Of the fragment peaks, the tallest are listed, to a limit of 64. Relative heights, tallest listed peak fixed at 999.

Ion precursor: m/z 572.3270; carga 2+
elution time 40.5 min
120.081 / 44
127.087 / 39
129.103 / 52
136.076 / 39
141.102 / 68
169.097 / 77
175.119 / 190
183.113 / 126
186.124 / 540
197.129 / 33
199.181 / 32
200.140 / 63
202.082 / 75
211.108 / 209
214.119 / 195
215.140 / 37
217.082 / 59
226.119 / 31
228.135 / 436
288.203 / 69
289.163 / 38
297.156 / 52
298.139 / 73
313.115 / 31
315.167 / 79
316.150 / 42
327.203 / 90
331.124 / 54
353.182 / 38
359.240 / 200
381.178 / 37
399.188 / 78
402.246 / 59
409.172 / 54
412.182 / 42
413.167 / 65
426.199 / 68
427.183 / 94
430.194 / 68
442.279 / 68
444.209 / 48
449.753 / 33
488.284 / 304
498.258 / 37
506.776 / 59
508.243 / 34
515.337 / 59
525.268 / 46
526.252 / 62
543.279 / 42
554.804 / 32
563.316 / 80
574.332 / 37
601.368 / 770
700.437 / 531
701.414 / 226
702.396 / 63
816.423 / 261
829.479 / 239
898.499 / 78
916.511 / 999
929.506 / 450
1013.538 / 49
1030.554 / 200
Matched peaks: y1 +R 175.119, y2 +I 288.203, y3 +A 359.240, y4 +E 488.284, y5 +L 601.368, y6 +V 700.437, y7 +E 829.479, y8 +S 916.511, y9 +N 1030.554, b2 +IN 228.135, b3 +S 315.167, b4 +E 444.209, b5 +V 543.279, y8-H2O 898.499, y8-H2O++ 449.753, y9-H2O++ 506.776, b2-NH3 211.108, b3-H2O 297.156, b3-NH3 298.139, b4-H2O 426.199, b4-NH3 427.183, b5-H2O 525.268, b5-NH3 526.252, a2 200.140, precursor-H2O++ 563.316, internal NS 202.082, internal SE 217.082, internal NSE-H2O 313.115, internal SEV 316.150, internal NSE 331.124, internal NSEV 430.194
Sequence: INSEVLEAIR
Confidence: 90%
Modifications: none
Molecular formula: C49H86N14O17
Theoretical neutral mass: 1142.6295 Da
Error: +8.7 ppm
Intensity explained: 63%
Bond coverage: 9 of 9
Organism: Homo sapiens
Neutral mass: 1142.639 Da
Stretches of unproven order: none

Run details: The sample derives from Homo sapiens. Fragmentation technique: HCD.